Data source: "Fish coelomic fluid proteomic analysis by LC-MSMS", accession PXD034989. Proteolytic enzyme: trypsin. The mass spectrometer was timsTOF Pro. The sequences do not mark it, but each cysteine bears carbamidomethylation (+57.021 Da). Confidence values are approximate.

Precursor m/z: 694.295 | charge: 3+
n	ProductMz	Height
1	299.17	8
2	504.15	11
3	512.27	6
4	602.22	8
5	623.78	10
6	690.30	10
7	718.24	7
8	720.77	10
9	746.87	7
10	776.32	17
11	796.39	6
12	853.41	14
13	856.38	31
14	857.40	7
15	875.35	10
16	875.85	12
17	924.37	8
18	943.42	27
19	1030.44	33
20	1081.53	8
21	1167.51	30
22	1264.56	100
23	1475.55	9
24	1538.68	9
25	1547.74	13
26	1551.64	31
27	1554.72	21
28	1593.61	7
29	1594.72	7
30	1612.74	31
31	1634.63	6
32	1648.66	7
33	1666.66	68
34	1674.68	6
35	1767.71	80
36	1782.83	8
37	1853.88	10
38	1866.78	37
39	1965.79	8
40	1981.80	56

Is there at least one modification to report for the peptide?
No.

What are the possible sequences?
VDVTDGDDPHSSPCSTTYK (99%)

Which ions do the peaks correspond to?
512.27 y4; 623.78 y11-H2O++; 690.30 y12++; 776.32 y14++; 856.38 y7; 875.35 y16-H2O++; 875.85 y16-NH3++; 943.42 y8; 1030.44 y9; 1167.51 y10; 1264.56 y11; 1551.64 y14; 1648.66 y15-H2O; 1666.66 y15; 1767.71 y16; 1866.78 y17; 1981.80 y18

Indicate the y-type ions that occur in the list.
y4, y7, y8, y9, y10, y11, y12, y14, y15, y16, y17 and y18.

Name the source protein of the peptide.
Cadherin-1 (A0A8C7QRC8, Oncorhynchus mykiss), residues 698 to 716 (not unique: other genes encoding it, 5).